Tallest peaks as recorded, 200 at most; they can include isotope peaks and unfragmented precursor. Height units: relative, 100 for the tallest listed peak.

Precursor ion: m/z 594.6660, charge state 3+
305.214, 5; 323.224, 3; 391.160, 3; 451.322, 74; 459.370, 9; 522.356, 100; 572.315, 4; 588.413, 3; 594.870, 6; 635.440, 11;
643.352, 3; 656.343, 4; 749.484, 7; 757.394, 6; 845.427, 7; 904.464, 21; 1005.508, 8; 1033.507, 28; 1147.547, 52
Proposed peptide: TSNIRANFENLAK(+304.21)
Estimated confidence: high, 99%
Competing matches: n/a
Modifications: a TMTpro tag on K13 | Formula: C71[13C]7H129N21[15N]2O24 | Calculated mass: 1780.9756 Da | Explained intensity: 91% | Source protein: Src substrate cortactin (CTTN, Q14247) | Residues: 347-359 | Precursor neutral mass: 1780.976 Da | Stretches of unproven order: T1-R5
Identified fragments:
305.214	cleaved tag
391.160	int NFE
451.322	y1
522.356	y2
572.315	b5
635.440	y3
643.352	b6
749.484	y4
757.394	b7
904.464	b8
1005.508	a9
1033.507	b9
1147.547	b10

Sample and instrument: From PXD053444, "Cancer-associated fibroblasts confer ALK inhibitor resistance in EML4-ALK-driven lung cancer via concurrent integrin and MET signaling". This sample is of Homo sapiens origin. Proteins were cut into peptides with trypsin. Instrument used: Q Exactive.